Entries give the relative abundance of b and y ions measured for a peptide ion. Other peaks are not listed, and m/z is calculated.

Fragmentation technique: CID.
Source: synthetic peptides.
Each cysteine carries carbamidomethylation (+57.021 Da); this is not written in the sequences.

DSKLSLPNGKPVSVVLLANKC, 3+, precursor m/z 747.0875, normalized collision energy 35
(798.451 1000) [y15++]  (1031.107 860) [b20++]  (898.509 840) [y17++]  (718.392 720) [y6+]  (817.460 700) [y7+]  (874.519 660) [b17++]
(644.361 650) [b6+]  (955.051 610) [y18++]  (605.308 540) [y5+]  (492.223 440) [y4+]  (910.038 440) [b18++]  (1199.682 440) [y11+]
(711.901 340) [b14++]  (761.435 330) [b15++]  (855.457 300) [b8+]  (967.060 270) [b19++]  (1040.573 230) [b10+]  (1003.560 210) [y9+]
(421.186 180) [y3+]  (444.245 180) [b4+]  (1019.098 140) [y19++]  (600.344 130) [y11++]  (916.528 130) [y8+]  (1062.614 110) [y20++]
(531.277 100) [b5+]  (692.903 90) [y13++]  (307.143 80) [y2+]  (618.851 80) [b12++]  (520.790 70) [b10++]  (912.479 70) [b9+]
(662.367 60) [b13++]  (569.317 50) [b11++]  (664.392 50) [y12++]  (331.161 40) [b3+]  (1102.629 40) [y10+]  (409.234 30) [y7++]
(428.232 30) [b8++]  (502.284 30) [y9++]  (551.818 30) [y10++]  (1137.626 30) [b11+]  (1236.695 30) [b12+]  (266.142 20) [b5++]
(371.211 20) [b7++]  (458.768 20) [y8++]  (749.924 20) [y14++]  (1422.795 20) [b14+]  (1323.727 10) [b13+]  (1521.864 10) [b15+]

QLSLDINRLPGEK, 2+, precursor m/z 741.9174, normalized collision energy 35
(430.230 1000) [y4+]  (1053.605 755) [b9+]  (926.542 467) [y8+]  (621.346 378) [y11++]  (463.775 333) [y8++]  (813.458 267) [y7+]
(1041.569 222) [y9+]  (1241.685 222) [y11+]  (668.865 200) [b12++]  (543.314 156) [y5+]  (940.521 156) [b8+]  (557.293 133) [b5+]
(521.288 111) [y9++]  (699.415 111) [y6+]  (1336.722 111) [b12+]  (1154.653 89) [y10+]  (333.177 67) [y3+]  (670.377 67) [b6+]
(242.150 44) [b2+]  (276.155 44) [y2+]  (329.182 44) [b3+]  (407.233 44) [y7++]  (442.266 44) [b4+]  (575.833 44) [b10++]
(604.343 44) [b11++]  (677.888 44) [y12++]  (1150.658 44) [b10+]  (527.306 22) [b9++]  (1207.679 22) [b11+]  (1354.769 22) [y12+]

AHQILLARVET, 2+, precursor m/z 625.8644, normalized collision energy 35
(566.335 1000) [b10++]  (1042.625 410) [y9+]  (801.483 320) [y7+]  (688.399 290) [y6+]  (914.567 290) [y8+]  (575.315 260) [y5+]
(563.330 250) [b5+]  (590.346 240) [y10++]  (501.814 230) [b9++]  (450.246 210) [b4+]  (209.103 180) [b2+]  (337.162 180) [b3+]
(504.278 180) [y4+]  (676.414 180) [b6+]  (747.451 120) [b7+]  (903.552 110) [b8+]  (1002.621 110) [b9+]  (452.280 100) [b8++]
(249.108 40) [y2+]  (521.816 40) [y9++]  (348.177 20) [y3+]  (457.787 20) [y8++]  (288.161 10) [y5++]

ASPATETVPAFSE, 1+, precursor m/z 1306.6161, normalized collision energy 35
(550.251 1000) [y5+]  (757.373 779) [b8+]  (1072.531 574) [b11+]  (1148.547 529) [y11+]  (1159.563 353) [b12+]  (925.463 147) [b10+]
(649.319 118) [y6+]  (750.367 88) [y7+]  (980.457 59) [y9+]  (557.257 44) [b6+]  (658.304 29) [b7+]  (854.425 29) [b9+]
(879.409 29) [y8+]  (1235.579 15) [y12+]

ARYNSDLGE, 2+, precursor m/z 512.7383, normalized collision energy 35
(820.395 1000) [b7+]  (877.416 420) [b8+]  (205.082 360) [y2+]  (707.311 220) [b6+]  (439.212 160) [b8++]  (477.220 120) [y8++]
(318.166 110) [y3+]  (505.252 80) [b4+]  (592.284 80) [b5+]  (410.701 60) [b7++]  (433.193 60) [y4+]  (797.331 60) [y7+]
(148.060 40) [y1+]  (391.209 40) [b3+]  (228.146 30) [b2+]  (634.268 20) [y6+]  (520.225 10) [y5+]

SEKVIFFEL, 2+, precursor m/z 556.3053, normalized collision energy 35
(490.758 1000) [b8++]  (980.509 360) [b8+]  (512.789 340) [y8++]  (851.466 320) [b7+]  (704.398 280) [b6+]  (408.213 180) [y3+]
(261.145 120) [y2+]  (444.245 100) [b4+]  (426.237 90) [b7++]  (895.529 80) [y7+]  (668.365 60) [y5+]  (767.434 60) [y6+]
(345.177 50) [b3+]  (217.082 40) [b2+]  (279.168 10) [b5++]

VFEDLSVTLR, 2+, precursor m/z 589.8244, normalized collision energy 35
(389.251 1000) [y3+]  (488.319 604) [y4+]  (790.398 354) [b7+]  (691.330 250) [b6+]  (288.203 167) [y2+]  (891.446 104) [b8+]
(175.119 62) [y1+]  (1004.530 62) [b9+]  (604.298 42) [b5+]

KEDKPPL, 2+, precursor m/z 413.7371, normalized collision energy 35
(326.207 1000) [y3+]  (698.372 930) [y6+]  (569.329 550) [y5+]  (348.190 330) [b6++]  (501.267 320) [b4+]  (229.155 230) [y2+]
(373.172 200) [b3+]  (454.302 150) [y4+]  (299.663 110) [b5++]  (598.320 80) [b5+]  (258.145 50) [b2+]  (349.690 40) [y6++]

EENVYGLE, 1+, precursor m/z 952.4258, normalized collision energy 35
(805.373 1000) [b7+]  (635.267 290) [b5+]  (481.229 215) [y4+]  (692.289 129) [b6+]  (694.341 75) [y6+]  (472.204 65) [b4+]
(580.298 43) [y5+]  (373.135 21) [b3+]  (823.383 11) [y7+]

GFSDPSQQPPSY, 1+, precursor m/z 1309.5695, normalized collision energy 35
(847.358 1000) [b8+]  (463.219 440) [y4+]  (903.421 260) [y8+]  (1128.496 90) [b11+]  (944.411 70) [b9+]  (719.299 50) [b7+]
(591.241 40) [b6+]  (1018.448 30) [y9+]  (1105.480 20) [y10+]  (366.166 10) [y3+]

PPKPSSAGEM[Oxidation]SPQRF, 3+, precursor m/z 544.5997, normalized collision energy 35
(634.331 1000) [y5+]  (499.734 780) [b10++]  (426.217 415) [b9++]  (767.870 415) [y14++]  (484.219 317) [y8++]  (851.426 317) [b9+]
(519.737 293) [y9++]  (274.153 268) [y4++]  (507.293 244) [b5+]  (655.806 244) [b13++]  (781.366 244) [y6+]  (322.187 219) [y2+]
(323.208 219) [b3+]  (665.362 219) [b7+]  (166.086 195) [y1+]  (391.187 171) [y6++]  (450.246 171) [y3+]  (722.383 122) [b8+]
(317.669 98) [y5++]  (594.325 98) [b6+]  (655.296 98) [y12++]  (455.708 73) [y7++]  (719.343 73) [y13++]  (1085.493 73) [b11+]
(967.430 49) [y8+]  (333.184 24) [b7++]  (361.695 24) [b8++]  (591.777 24) [b12++]  (606.769 24) [y11++]  (910.409 24) [y7+]
(998.461 24) [b10+]

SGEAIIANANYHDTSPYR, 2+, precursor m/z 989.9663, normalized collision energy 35
(1408.624 1000) [y12+]  (1337.587 770) [y11+]  (875.401 550) [y7+]  (623.315 530) [y5+]  (1521.708 530) [y13+]  (1152.507 500) [y9+]
(1223.544 470) [y10+]  (761.358 450) [y13++]  (738.342 410) [y6+]  (1038.464 320) [y8+]  (1356.618 280) [b13+]  (853.418 240) [y15++]
(1241.591 230) [b12+]  (817.900 220) [y14++]  (458.225 210) [b5+]  (522.267 190) [y4+]  (435.235 180) [y3+]  (345.140 130) [b4+]
(1457.666 130) [b14+]  (1544.698 130) [b15+]  (1104.532 120) [b11+]  (571.309 110) [b6+]  (827.426 100) [b9+]  (642.346 90) [b7+]
(704.816 80) [y12++]  (669.297 70) [y11++]  (917.940 70) [y16++]  (946.450 50) [y17++]  (756.389 40) [b8+]  (941.469 40) [b10+]
(1634.792 40) [y14+]  (1804.814 40) [b17+]  (612.276 20) [y10++]  (678.813 10) [b13++]

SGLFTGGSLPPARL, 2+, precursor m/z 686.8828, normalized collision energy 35
(553.346 1000) [y5+]  (820.420 350) [b9+]  (621.336 270) [b13++]  (666.430 180) [y6+]  (867.505 160) [y9+]  (968.552 130) [y10+]
(620.304 90) [b7+]  (810.483 90) [y8+]  (558.314 80) [y11++]  (456.293 70) [y4+]  (643.367 60) [y13++]  (614.856 50) [y12++]
(753.462 50) [y7+]  (506.261 40) [b5+]  (707.336 40) [b8+]  (917.473 40) [b10+]  (1085.563 40) [b12+]  (405.213 30) [b4+]
(563.282 30) [b6+]  (258.145 20) [b3+]  (288.203 20) [y2+]  (377.235 20) [y7++]  (1115.621 10) [y11+]

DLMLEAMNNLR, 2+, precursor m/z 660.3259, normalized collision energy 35
(847.409 1000) [y7+]  (602.285 972) [b5+]  (718.366 944) [y6+]  (516.289 803) [y4+]  (647.329 803) [y5+]  (546.270 704) [y9++]
(960.493 605) [y8+]  (804.363 479) [b7+]  (360.159 437) [b3+]  (673.323 380) [b6+]  (473.243 366) [b4+]  (288.203 268) [y2+]
(1145.533 253) [b10+]  (402.246 225) [y3+]  (229.118 183) [b2+]  (1032.449 155) [b9+]  (918.406 141) [b8+]  (480.750 127) [y8++]
(1091.534 113) [y9+]  (359.687 56) [y6++]  (324.168 28) [y5++]  (424.208 28) [y7++]